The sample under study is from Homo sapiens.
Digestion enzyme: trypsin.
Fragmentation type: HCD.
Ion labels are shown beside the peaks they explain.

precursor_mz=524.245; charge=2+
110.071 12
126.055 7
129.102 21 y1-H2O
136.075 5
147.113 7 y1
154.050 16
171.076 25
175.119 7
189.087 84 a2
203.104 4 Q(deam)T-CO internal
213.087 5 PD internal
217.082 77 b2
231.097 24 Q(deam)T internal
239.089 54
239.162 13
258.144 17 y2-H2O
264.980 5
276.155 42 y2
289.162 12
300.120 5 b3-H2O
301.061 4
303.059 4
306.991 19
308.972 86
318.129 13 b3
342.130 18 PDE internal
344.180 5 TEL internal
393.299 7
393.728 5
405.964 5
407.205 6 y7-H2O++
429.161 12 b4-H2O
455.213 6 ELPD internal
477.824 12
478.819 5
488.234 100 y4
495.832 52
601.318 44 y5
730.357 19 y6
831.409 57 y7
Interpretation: SQ(deam)TELPDEK
Conf.: near certain
Modifications: deamidation on Q2; Chemical formula: C43H70N10O20; Neutral mass: 1046.475 Da